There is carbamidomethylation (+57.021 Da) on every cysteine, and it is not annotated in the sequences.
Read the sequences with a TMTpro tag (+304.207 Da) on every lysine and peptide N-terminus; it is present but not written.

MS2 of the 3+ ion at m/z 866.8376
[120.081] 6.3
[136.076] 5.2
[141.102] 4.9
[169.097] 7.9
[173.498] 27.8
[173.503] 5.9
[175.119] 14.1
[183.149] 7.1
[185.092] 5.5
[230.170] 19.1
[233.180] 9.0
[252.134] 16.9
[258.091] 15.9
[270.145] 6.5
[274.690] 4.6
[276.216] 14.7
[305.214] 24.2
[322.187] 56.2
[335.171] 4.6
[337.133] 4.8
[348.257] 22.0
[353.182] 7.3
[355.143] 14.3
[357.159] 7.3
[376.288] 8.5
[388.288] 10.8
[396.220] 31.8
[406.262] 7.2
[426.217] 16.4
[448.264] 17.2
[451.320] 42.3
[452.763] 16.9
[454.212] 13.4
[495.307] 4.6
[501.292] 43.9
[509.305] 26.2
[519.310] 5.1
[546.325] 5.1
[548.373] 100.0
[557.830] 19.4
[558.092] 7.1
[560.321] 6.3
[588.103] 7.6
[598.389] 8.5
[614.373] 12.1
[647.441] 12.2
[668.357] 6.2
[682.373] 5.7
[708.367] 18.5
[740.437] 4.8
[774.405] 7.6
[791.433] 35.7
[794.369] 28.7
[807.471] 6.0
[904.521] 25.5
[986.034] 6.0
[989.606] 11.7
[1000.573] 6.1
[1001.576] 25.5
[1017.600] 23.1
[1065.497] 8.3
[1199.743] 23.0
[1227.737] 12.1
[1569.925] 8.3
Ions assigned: 451.320 [y1 +K]; 548.373 [y2 +P]; 274.690 [y2 2+]; 647.441 [y3 +V]; 807.471 [y4 +C]; 1001.576 [y6 +PP]; 501.292 [y6 2+]; 791.433 [b5]; 396.220 [b5 2+]; 904.521 [b6 +I]; 452.763 [b6 2+]; 1017.600 [b7 +I]; 509.305 [b7 2+]; 557.830 [b8 2+ +P]; 1227.737 [b9 +L]; 614.373 [b9 2+]; 774.405 [b5-NH3]; 1000.573 [b7-NH3]; 989.606 [a7]; 1199.743 [a9]; 141.102 [int(PA-CO)]; 169.097 [int(PA)]; 252.134 [int(PAT-H2O)]; 258.091 [int(PC)]; 270.145 [int(PAT)]; 355.143 [int(PPC)]; 357.159 [int(PCV)]; 454.212 [int(PPCV)]; 305.214 [tag ion]
Best candidate: RGSADIIPLPATTPPCVPK
Confidence: near certain, 99%
Modifications: only the fixed ones | Monoisotopic mass: 2597.4860 Da | Explained intensity: 60% | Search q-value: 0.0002 | Protein match: SH3 and PX domains 2A (Sh3pxd2a, A0ABK0LP68) | Position in protein: 810-828 | Taxon: Rattus norvegicus | Measured neutral mass: 2597.491 Da | Residues whose order the peaks leave open: R1-D5, P10-T13

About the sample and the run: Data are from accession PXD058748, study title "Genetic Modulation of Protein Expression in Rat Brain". Material from Rattus norvegicus was analysed. Sample conditions: material: whole brain. enzyme=trypsin. The instrument in this experiment was Orbitrap Fusion; ions were fragmented by HCD.